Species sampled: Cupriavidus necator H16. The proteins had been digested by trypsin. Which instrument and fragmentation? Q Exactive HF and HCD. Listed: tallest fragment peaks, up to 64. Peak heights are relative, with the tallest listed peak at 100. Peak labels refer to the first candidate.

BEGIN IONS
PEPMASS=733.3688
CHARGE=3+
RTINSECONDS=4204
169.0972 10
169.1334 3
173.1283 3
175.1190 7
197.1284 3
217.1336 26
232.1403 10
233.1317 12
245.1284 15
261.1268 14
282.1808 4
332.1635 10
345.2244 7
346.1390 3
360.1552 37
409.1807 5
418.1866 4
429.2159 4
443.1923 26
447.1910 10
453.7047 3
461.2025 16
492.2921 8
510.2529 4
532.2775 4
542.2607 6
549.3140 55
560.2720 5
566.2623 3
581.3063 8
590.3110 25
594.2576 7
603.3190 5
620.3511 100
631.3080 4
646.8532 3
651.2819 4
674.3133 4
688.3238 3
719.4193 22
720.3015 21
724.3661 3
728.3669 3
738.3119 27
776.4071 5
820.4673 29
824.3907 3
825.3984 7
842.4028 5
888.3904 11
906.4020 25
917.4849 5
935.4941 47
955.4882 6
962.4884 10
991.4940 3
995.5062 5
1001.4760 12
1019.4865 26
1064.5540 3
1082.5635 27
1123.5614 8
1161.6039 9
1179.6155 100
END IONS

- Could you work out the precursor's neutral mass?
  2197.085 Da, i.e. (m/z − 1.00728) × 3.

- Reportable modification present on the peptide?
  Yes; oxidation on M1.

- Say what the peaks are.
  175.1190 (y(1)), 232.1403 (y(2)), 345.2244 (y(3)), 492.2921 (y(4)), 549.3140 (y(5)), 620.3511 (y(6)), 719.4193 (y(7)), 820.4673 (y(8)), 935.4941 (y(9)), 1082.5635 (y(10)), 1179.6155 (y(11)), 590.3110 (y(11)^2), 646.8532 (y(12)^2), 261.1268 (b(2)), 332.1635 (b(3)), 447.1910 (b(4)), 594.2576 (b(5)), 651.2819 (b(6)), 738.3119 (b(7)), 906.4020 (b(9)), 1019.4865 (b(10)), 603.3190 (y(6)-17), 917.4849 (y(9)-18), 1064.5540 (y(10)-18), 1161.6039 (y(11)-18), 581.3063 (y(11)-18^2), 197.1284 (b(2)-64), 674.3133 (b(7)-64), 720.3015 (b(7)-18), 842.4028 (b(9)-64), 888.3904 (b(9)-18), 955.4882 (b(10)-64), 1001.4760 (b(10)-18), 233.1317 (a(2)), 566.2623 (a(5)), 991.4940 (a(10)), 169.0972 (internal PA), 217.1336 (internal PF-28), 245.1284 (internal PF), 282.1808 (internal PAL), 360.1552 (internal PFD), 461.2025 (internal PFDT), 560.2720 (internal PFDTV), 631.3080 (internal PFDTVA)

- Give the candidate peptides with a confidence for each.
  M[Oxidation]LADFGSPALPFDTVAGFIGR
Estimated probability: 99%

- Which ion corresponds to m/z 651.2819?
  The signal at m/z 651.2819 corresponds to b(6), namely the first 6 residues (MLADFG), charge 1+.

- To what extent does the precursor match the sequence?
  With a calculated m/z of 733.3699, the error comes to -1.5 ppm.